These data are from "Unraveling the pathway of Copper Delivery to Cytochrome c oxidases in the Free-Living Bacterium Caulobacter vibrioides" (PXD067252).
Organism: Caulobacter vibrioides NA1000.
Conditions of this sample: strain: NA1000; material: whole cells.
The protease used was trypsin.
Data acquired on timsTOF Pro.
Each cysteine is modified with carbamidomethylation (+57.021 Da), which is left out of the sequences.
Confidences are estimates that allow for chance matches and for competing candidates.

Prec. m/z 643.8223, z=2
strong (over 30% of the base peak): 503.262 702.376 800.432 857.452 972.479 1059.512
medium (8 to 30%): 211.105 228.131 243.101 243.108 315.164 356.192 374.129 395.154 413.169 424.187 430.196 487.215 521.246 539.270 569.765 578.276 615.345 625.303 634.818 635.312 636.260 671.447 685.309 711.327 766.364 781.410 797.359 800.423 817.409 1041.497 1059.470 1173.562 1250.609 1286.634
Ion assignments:
y2 +SH: 243.108
y3 +L: 356.192
y4 +F: 503.262
y7 +PSL: 800.432
y8 +G: 857.452
y9 +D: 972.479
y10 +S: 1059.512
y11 +N: 1173.562
b2 +LN: 228.131
b3 +S: 315.164
b4 +D: 430.196
b5 +G: 487.215
y10-18: 1041.497
y10-18^2: 521.246
y11-18^2: 578.276
b2-17: 211.105
b4-17: 413.169
b8-18: 766.364
p-18^2: 634.818
p-17^2: 635.312
p: 1286.634
internal NSDG: 374.129
Putative peptide: LNSDGPSLFLSH
P(correct): 0.99
Mods: none | Matched intensity: 69% | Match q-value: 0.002 | Protein's organism: Caulobacter vibrioides